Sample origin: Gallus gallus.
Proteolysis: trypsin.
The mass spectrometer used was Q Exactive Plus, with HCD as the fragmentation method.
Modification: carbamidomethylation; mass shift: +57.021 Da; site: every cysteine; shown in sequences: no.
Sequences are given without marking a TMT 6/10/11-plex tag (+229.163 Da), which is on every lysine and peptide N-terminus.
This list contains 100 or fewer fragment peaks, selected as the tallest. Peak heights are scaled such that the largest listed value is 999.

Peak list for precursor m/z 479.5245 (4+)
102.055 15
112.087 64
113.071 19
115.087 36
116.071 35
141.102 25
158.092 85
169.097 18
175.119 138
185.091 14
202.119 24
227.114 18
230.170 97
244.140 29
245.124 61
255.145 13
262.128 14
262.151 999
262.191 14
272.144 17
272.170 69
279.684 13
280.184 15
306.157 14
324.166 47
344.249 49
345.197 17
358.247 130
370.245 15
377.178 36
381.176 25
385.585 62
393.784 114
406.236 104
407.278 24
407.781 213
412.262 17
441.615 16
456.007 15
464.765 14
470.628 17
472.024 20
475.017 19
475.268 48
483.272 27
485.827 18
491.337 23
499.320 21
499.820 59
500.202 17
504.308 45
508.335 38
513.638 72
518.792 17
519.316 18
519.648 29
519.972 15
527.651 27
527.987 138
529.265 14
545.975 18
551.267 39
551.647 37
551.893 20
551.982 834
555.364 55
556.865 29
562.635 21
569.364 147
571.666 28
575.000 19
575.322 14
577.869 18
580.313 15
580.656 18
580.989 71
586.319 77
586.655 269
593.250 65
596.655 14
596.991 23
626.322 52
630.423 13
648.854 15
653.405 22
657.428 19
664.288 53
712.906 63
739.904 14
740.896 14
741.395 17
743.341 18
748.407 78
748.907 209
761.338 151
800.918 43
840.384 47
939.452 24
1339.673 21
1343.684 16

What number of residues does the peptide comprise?
A total of 13 residues.

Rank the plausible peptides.
QKVPSRPASEDSR 99%

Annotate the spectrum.
175.119: y1, 262.151: y2, 377.178: y3, 593.250: y5, 664.288: y6, 761.338: y7, 381.176: y7^2, 551.267: y10^2, 358.247: b2^2, 407.781: b3^2, 499.820: b5^2, 577.869: b6^2, 385.585: b6^3, 441.615: b8^3, 470.628: b9^3, 513.638: b10^3, 551.982: b11^3, 580.989: b12^3, 158.092: y1-NH3, 244.140: y2-H2O, 245.124: y2-NH3, 569.364: b6-NH3^2, 653.405: b8-NH3^2, 475.017: p-H2O^4, 475.268: p-NH3^4, 141.102: int(PA-CO), 169.097: int(PA), 185.091: int(PS), 500.202: int(PASED), 102.055: imm E, 112.087: imm R-NH3, 230.170: tag ion

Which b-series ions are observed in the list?
b2, b3, b5, b6, b8, b9, b10, b11 and b12.

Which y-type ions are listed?
y1, y2, y3, y5, y6, y7 and y10.

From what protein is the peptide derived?
Receptor-type tyrosine-protein phosphatase C (PTPRC, A0A8V0YFC8), residues 1079 to 1091 (shared; other genes: 1).

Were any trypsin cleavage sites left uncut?
No cut occurred after K2, so the count is 1.